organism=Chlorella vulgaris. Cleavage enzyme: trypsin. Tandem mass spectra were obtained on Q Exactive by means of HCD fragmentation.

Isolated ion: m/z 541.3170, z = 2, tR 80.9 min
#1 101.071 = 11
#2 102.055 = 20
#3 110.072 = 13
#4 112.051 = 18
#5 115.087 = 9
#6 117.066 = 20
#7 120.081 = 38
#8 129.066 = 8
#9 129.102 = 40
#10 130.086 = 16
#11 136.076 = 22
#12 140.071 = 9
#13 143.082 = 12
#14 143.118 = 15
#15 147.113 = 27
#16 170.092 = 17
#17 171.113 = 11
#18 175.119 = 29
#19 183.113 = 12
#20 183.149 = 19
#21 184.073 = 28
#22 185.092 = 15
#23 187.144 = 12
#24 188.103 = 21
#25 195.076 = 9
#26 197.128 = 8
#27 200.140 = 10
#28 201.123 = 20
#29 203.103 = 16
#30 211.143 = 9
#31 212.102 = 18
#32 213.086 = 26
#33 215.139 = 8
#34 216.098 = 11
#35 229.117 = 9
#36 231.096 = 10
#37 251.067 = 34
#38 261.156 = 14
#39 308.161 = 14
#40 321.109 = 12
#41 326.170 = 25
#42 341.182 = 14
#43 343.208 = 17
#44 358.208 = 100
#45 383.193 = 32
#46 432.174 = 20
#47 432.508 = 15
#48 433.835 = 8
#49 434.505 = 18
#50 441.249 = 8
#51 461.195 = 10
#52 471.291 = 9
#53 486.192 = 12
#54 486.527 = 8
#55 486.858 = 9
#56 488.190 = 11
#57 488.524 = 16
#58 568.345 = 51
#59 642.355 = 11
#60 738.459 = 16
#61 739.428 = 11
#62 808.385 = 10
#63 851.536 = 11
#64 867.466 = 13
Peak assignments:
- y1 +K, 147.113
- y2 +N, 261.156
- y3 +P, 358.208
- y4 +L, 471.291
- y5 +P, 568.345
- y7 +GL, 738.459
- y8 +L, 851.536
- b2 +ET, 231.096
- y1-H2O, 129.102
- y1-NH3, 130.086
- y3-NH3, 341.182
- b2-H2O, 213.086
- b3-H2O, 326.170
- b4-H2O, 383.193
- a1, 102.055
- a2, 203.103
Sequence: ETLGLPLPNK, 99%
Cleavages seen: 7 of 9 | Protein: Limiting CO2-inducible protein B/C beta carbonyic anhydrase domain-containing protein (D9Q98_005581, A0A9D4TMA4) | Organism: Chlorella vulgaris | Observed mass: 1080.619 Da | Order not fixed by the main ion series: E1-T2, G4-L5